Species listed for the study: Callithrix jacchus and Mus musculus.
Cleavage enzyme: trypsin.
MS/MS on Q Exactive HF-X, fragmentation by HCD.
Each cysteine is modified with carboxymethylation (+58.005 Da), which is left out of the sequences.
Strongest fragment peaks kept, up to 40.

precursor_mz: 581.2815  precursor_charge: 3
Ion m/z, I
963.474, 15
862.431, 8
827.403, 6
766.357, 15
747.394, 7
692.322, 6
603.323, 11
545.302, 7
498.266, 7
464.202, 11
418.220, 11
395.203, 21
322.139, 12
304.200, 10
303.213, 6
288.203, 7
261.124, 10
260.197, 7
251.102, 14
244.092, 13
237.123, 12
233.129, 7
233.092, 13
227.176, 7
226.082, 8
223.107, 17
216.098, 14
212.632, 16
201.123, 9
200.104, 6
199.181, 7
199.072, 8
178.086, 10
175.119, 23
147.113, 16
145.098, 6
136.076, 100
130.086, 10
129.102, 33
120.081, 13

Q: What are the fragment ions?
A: 129.10 y1-H2O, 130.09 y1-NH3, 136.08 immonium Y, 147.11 y1, 200.10 internal AQ, 201.12 internal SL, 223.11 a2, 233.09 b2-H2O, 251.10 b2, 303.21 y2, 322.14 b3, 747.39 y6, 862.43 y7, 963.47 y8

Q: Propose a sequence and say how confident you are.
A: {"YSAQTDITDESLDRK": "secure, 99%"}